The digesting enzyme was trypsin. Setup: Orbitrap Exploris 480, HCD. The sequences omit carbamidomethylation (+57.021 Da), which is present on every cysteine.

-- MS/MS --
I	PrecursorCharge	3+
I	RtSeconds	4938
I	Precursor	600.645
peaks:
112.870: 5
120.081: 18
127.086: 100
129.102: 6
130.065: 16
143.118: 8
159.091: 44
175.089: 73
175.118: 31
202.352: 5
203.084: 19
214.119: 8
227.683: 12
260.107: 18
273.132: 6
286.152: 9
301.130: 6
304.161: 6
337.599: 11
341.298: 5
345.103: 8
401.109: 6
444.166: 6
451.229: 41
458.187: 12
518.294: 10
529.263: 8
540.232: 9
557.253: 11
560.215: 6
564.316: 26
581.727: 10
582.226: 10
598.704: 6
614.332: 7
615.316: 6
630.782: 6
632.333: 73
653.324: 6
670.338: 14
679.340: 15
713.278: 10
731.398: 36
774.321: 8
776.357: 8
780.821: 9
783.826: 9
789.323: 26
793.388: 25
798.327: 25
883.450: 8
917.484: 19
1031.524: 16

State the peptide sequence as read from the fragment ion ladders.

The neutral mass calculated from the precursor m/z 600.645 and charge 3+ is 1798.913 Da.

y series read C-terminus first; origin at water plus a proton (19.018):
y1 175.118: +156.100 = R
y? 518.294: +343.176 = a stretch of undetermined residues
y? 632.333: +114.039 = N
y? 731.398: +99.065 = V
y? 917.484: +186.086 = W
y? 1031.524: +114.040 = N
Spacing between the final y ion and MH+: 768.40 = a stretch of undetermined residues

We read the b series from the N-terminus, starting from a proton (1.007):
b2 214.119: +213.112 = possibly G + R, or N + V (order not shown)
b4 444.166: +230.047 = a gap consistent with D + D
b5 557.253: +113.087 = L/I
b6 670.338: +113.085 = L/I
b8 883.450: +213.112 = possibly G + R, or N + V (order not shown)

From b 670.338, y 1031.524 and the neutral mass: 99.07 = V

Combined: <213.112><230.047>LLVNWVN<343.176>R. These steps give only the mass of each gap. L = Leu or Ile.

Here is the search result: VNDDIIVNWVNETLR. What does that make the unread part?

213.112: VN, 213.111 by calculation
230.047: DD, 230.054 by calculation
343.176: ETL, 343.174 by calculation
Whole peptide: calculated 1798.921 Da, measured 1798.913.

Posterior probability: 99%
Peak annotations:
  175.118 y1
  518.294 y4
  632.333 y5
  731.398 y6
  917.484 y7
  1031.524 y8
  214.119 b2
  444.166 b4
  557.253 b5
  670.338 b6
  883.450 b8
  614.332 y5-H2O
  615.316 y5-NH3
  540.232 b5-NH3
  529.263 a5
  345.103 internal-NDD
  458.187 internal-NDDI
  159.091 W immonium